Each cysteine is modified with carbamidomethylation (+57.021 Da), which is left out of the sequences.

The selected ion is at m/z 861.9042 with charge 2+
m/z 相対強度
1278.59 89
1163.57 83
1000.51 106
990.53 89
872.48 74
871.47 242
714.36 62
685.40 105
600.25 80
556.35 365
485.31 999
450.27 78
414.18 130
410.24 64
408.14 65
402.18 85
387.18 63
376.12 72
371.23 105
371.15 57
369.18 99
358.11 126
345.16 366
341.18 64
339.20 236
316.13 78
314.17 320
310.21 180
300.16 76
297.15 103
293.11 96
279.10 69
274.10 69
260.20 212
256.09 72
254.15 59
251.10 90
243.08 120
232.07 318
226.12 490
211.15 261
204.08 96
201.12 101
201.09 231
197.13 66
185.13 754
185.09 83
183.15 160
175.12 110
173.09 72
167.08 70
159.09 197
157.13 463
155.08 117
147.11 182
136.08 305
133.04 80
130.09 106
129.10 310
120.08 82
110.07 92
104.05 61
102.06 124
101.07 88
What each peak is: 147.11 [y1], 260.20 [y2], 485.31 [y4], 556.35 [y5], 871.47 [y7], 1000.51 [y8], 1163.57 [y9], 1278.59 [y10], 185.13 [b2], 314.17 [b3], 129.10 [y1-H2O], 130.09 [y1-NH3], 371.23 [y3-NH3], 157.13 [a2], 173.09 [int AE-CO], 201.09 [int AE], 226.12 [int PQ], 251.10 [int DY-CO], 279.10 [int DY], 293.11 [int YE], 297.15 [int APQ], 316.13 [int EW], 339.20 [int PQL], 358.11 [int EMD-H2O], 376.12 [int EMD], 408.14 [int DYE], 410.24 [int APQL], 101.07 [imm Q], 102.06 [imm E], 104.05 [imm M], 136.08 [imm Y], 159.09 [imm W]
ID: LAEMDYEWEAPQLK, probability 0.99
Elemental formula: C78H115N17O25S; Calculated mass: 1721.7971 Da; Matched intensity: 66%; Source protein: RRM domain-containing protein (NCU08518, Q7SBX5); Residues: 325-338; Neutral mass: 1721.794 Da; Order taken from the database: L1-A2, W8-E9, P11-Q12

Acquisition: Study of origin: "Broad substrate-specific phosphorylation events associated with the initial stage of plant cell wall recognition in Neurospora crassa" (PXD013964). Taxonomy: Neurospora crassa. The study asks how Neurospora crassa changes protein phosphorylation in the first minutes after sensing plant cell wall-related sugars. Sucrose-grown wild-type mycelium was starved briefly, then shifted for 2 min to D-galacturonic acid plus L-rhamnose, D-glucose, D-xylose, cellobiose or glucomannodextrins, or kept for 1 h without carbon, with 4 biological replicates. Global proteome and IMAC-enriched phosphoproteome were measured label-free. Sample conditions: strain: FGSC 2489; genotype: wild type; medium: Vogel's salts, pre-grown on 2% sucrose; treatment: D-galacturonic acid + L-rhamnose; dose: 1 mM each; time: 2 minute. Cleaved with trypsin. Measured on Q Exactive.